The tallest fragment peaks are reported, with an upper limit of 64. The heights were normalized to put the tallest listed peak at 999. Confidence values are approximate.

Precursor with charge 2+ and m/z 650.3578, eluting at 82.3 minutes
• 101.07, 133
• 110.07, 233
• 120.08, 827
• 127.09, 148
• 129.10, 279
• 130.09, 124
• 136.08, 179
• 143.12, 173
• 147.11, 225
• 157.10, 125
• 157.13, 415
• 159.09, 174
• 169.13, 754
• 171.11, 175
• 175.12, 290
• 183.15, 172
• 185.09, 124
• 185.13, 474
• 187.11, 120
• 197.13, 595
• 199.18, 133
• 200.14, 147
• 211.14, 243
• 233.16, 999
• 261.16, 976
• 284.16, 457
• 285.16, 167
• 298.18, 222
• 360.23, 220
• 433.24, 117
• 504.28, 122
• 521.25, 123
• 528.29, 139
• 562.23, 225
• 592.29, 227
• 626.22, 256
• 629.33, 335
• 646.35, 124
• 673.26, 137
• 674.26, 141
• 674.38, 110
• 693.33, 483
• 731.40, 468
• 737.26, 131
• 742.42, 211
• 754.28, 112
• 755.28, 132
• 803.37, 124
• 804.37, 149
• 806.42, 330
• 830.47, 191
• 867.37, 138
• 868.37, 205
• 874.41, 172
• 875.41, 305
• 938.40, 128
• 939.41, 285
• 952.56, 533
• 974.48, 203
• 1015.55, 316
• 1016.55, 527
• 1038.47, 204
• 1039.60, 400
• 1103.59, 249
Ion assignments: y1 +R = 175.12 | y5 = 521.25 | y6 +A = 592.29 | y7 +T = 693.33 | y8 +L = 806.42 | y10 +PL = 1016.55 | y11 +S = 1103.59 | b2 +PV = 197.13 | b3 +S = 284.16 | y6-CH4SO = 528.29 | y7-CH4SO = 629.33 | y8-CH4SO = 742.42 | y10-CH4SO = 952.56 | a2 = 169.13 | int SPL = 298.18
Peptide: PVSPLLTAAGM(+15.99)AR
Assignment confidence: 0.99
Modifications: oxidation on M11 | Molecular formula: C56H98N16O17S | Precursor mass error: -0.5 ppm | Cleavages seen: 7 of 12 | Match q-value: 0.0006 | Protein: Creatine kinase U-type, mitochondrial (Ckmt1, P30275) | Organism: Mus musculus

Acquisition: Source species: Mus musculus. Sample details: genotype: wild type. The protease here was trypsin. Fragment spectra were generated by HCD and measured on Q Exactive Plus.